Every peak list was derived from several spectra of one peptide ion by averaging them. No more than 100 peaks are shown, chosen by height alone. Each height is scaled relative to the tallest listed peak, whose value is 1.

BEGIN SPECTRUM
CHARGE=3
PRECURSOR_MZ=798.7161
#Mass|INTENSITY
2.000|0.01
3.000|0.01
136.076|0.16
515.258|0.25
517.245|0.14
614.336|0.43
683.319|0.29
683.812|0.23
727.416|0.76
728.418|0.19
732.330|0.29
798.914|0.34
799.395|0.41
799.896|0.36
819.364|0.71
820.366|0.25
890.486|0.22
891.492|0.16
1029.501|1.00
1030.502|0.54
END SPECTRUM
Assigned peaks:
y4+	517.245
y6+ +SQ	732.330
y7+ +S	819.364
y9+ +PI	1029.501
y9++	515.258
b4+	614.336
b5+ +I	727.416
b6+ +Y	890.486
imm. Y	136.076
b5+ 13C	728.418
y7+ 13C	820.366
b6+ 13C	891.492
y9+ 13C	1030.502
Plausible peptides: {"[iTRAQ4plex]-NIQNIYNSNC[Carbamidomethyl]PISSQNNNR": "90%"}
Formula: C94[13C]3H156N33[15N]O35S | Calculated mass: 2393.1264 Da | Share of listed intensity explained: 76% | Bonds covered: 7 of 18 | Residues whose order the peaks leave open: N1-N4, N7-C10, P11-I12, S14-Q15, N16-R19

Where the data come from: Sample: Plasmodium falciparum. Fragmented by HCD.